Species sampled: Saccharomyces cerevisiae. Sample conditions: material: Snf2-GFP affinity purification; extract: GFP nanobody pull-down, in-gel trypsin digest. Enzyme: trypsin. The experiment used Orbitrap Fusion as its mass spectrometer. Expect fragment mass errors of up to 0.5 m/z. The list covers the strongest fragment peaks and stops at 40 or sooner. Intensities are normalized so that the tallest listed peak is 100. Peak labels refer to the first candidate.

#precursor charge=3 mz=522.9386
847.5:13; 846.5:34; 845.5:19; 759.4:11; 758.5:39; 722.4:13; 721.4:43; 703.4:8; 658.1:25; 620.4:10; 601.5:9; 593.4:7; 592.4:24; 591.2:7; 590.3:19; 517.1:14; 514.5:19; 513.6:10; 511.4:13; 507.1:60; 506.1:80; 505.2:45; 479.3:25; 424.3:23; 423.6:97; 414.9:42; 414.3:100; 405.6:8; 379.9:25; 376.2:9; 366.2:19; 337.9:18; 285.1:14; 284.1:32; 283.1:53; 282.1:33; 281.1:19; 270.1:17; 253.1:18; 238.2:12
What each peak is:
y5: 620.4
y7 +PE: 846.5
y7++: 423.6
y7+++: 283.1
y10++ +IIE: 601.5
y11++ +L: 658.1
b2 +DH: 253.1
b3 +L: 366.2
b4 +I: 479.3
b5 +I: 592.4
b6 +E: 721.4
b6-H2O: 703.4
prec-H2O+++: 517.1
b5 M+1: 593.4
b6 M+1: 722.4
y7 M+1: 847.5
Candidate: DHLIIEPEEEKSK
Probability correct: 99%
Modified residues: none; Formula: C68H111N17O25; Monoisotopic mass: 1565.7937 Da; Bonds covered: 6 of 12; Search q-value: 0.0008; Measured neutral mass: 1565.794 Da; Residues whose order the peaks leave open: D1-H2, P7-E8, E9-K13